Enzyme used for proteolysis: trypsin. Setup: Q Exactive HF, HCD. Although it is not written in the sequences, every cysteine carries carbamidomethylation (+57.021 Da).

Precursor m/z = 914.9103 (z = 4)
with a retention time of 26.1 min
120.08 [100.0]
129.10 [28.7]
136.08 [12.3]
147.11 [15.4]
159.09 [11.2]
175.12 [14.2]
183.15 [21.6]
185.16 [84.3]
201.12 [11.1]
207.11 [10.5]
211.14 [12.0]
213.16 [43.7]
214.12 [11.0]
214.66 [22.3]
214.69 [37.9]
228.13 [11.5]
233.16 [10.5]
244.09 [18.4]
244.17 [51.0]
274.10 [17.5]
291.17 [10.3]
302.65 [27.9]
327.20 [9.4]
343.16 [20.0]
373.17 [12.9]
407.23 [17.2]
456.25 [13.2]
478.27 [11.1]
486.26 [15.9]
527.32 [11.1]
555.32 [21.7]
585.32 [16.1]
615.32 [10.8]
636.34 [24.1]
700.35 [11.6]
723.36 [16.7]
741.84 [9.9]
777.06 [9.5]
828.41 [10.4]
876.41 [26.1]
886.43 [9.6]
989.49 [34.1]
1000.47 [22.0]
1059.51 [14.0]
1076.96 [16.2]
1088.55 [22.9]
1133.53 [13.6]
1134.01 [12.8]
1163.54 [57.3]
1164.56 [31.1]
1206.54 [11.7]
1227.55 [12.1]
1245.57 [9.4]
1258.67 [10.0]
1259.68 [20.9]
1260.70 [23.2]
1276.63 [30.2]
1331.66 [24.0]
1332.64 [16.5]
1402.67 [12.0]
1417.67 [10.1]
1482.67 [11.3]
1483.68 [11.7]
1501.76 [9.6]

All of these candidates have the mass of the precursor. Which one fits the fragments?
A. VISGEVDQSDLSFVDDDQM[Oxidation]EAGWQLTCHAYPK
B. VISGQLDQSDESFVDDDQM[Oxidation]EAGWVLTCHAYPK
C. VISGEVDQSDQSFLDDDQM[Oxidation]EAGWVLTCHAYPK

Option C.

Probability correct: 99%
Peaks accounted for: 147.11 y1 +K; 244.17 y2 +P; 407.23 y3 +Y; 478.27 y4 +A; 615.32 y5 +H; 876.41 y7 +TC; 989.49 y8 +L; 1088.55 y9 +V; 1331.66 y11 +GW; 1402.67 y12 +A; 1206.54 y20²⁺; 213.16 b2 +VI; 486.26 b5 +SGE; 585.32 b6 +V; 700.35 b7 +D; 828.41 b8 +Q; 1245.57 b12; 129.10 y1-H2O; 1227.55 b12-H2O; 185.16 a2; 201.12 int. IS; 244.09 int. DQ; 274.10 int. SGE; 343.16 int. VDQ; 373.17 int. SGEV; 120.08 Imm-F; 136.08 Imm-Y; 159.09 Imm-W